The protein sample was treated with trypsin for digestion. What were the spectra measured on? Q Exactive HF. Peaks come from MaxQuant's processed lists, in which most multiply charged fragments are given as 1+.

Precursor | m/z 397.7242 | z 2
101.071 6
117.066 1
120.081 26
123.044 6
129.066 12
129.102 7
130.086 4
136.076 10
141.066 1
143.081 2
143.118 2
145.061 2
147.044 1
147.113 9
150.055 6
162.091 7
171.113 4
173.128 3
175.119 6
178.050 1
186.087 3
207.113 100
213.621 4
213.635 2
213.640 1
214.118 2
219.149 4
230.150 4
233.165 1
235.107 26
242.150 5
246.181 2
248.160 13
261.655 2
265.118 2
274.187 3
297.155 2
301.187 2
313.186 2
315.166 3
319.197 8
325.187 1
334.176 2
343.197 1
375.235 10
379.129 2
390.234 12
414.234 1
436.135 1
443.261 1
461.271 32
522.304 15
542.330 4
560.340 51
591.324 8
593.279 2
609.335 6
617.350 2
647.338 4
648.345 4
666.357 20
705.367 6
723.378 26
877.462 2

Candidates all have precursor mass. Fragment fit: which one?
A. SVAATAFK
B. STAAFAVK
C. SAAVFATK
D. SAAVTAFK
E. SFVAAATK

Answer: E
Number of matched b and y ions: 2 for A, 3 for B, 4 for C, 2 for D and 8 for E.

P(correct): 0.99
Assignments: 120.081 (imm(F)) | 129.102 (y1-H2O) | 130.086 (y1-NH3) | 143.081 (int. AA) | 143.118 (int. VA-CO) | 147.113 (y1) | 171.113 (int. VA) | 207.113 (a2) | 214.118 (int. AAA) | 230.150 (y2-H2O) | 235.107 (b2) | 242.150 (int. VAA) | 248.160 (y2) | 301.187 (y3-H2O) | 313.186 (int. VAAA) | 315.166 (int. AAAT) | 319.197 (y3) | 334.176 (b3) | 390.234 (y4) | 443.261 (y5-H2O) | 461.271 (y5) | 542.330 (y6-H2O) | 560.340 (y6)